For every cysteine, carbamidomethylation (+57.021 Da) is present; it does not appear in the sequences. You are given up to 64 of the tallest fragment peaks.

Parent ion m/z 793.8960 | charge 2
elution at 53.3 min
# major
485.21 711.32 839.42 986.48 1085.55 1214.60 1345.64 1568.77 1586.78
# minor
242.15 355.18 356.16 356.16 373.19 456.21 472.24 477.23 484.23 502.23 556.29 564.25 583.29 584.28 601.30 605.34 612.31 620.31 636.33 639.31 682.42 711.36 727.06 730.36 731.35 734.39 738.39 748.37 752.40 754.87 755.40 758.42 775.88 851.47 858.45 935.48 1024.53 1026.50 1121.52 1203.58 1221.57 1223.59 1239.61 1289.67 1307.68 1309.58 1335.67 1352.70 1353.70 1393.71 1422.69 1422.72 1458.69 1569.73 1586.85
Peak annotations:
986.48	y8+
1345.64	y11+
1586.78	prec+
1085.55	y9+
711.32	y6+
839.42	y7+
485.21	b4-NH3+
1214.60	y10+
502.23	b4+
373.19	b3+
1353.70	b11+ 13C
1352.70	b11+
1239.61	b10+
484.23	b4-H2O+
601.30	b5+
584.28	b5-NH3+
711.36	b12-H2O++
730.36	b6-H2O+
477.23	internal-FDTI
1422.69	b12-NH3+
620.31	b10++
731.35	b6-NH3+
242.15	b2+
355.18	b3-H2O+
583.29	b5-H2O+
1221.57	b10-H2O+
1335.67	b11-NH3+
356.16	b3-NH3+
748.37	b6+
858.45	b7-H2O+
1121.52	b9-NH3+
564.25	y5+
Proposed peptide: QLMEVFKFDTISE, very high, 99%
PTMs: none
Monoisotopic mass: 1585.7698 Da
Mass error: +4.8 ppm
Matched intensity: 57%
Bond coverage: 9 of 12
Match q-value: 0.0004
From protein: Antithrombin-III (SERPINC1, P41361)
Taxon: Bos taurus
Residues the ladder does not order: Q1-L2, D9-T10, S12-E13

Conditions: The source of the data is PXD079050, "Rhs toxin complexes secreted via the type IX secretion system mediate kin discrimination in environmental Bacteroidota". The sample was obtained from Chryseobacterium nematophagum. Experimental condition: material: culture supernatant (secreted proteins); time: overnight culture; extract: TCA precipitation. The peptides come from proteins digested with trypsin. MS used: timsTOF HT.